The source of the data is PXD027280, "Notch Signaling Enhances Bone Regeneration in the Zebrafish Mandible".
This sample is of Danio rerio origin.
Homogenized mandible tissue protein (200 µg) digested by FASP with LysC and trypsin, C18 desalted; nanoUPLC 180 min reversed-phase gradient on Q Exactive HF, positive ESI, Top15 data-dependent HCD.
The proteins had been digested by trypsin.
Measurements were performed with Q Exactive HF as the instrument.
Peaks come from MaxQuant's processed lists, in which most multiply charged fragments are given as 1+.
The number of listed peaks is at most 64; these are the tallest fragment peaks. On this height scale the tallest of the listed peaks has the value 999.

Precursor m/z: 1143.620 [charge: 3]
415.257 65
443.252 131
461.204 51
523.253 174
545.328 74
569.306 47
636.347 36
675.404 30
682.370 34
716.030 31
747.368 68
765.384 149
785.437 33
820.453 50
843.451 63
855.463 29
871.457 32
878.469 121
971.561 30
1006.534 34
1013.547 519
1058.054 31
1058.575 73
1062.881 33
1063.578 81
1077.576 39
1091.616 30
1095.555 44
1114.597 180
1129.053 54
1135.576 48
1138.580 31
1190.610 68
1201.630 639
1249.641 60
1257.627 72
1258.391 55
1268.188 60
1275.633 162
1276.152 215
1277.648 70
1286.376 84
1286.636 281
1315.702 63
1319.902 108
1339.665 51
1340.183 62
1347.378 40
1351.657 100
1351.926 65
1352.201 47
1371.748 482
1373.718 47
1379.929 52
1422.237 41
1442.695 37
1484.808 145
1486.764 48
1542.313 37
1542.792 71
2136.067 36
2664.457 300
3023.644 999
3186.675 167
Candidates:
1. EIYPYVIQELKPTLQELGISTPEELGIDKI	probable
Modifications: none; Formula: C158H254N34O50; Theoretical neutral mass: 3427.8378 Da; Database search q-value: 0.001; Species: Danio rerio
Annotation: [(545.328, "y5"), (1013.547, "y9"), (1114.597, "y10"), (1201.630, "y11"), (1371.748, "y13"), (1484.808, "y14"), (871.457, "y16²⁺"), (2664.457, "y24"), (3023.644, "y27"), (3186.675, "y28"), (765.384, "b6"), (878.469, "b7"), (1006.534, "b8"), (1135.576, "b9"), (1058.054, "b18²⁺"), (747.368, "b6-H2O"), (523.253, "int. YPYV"), (682.370, "int. PTLQEL")]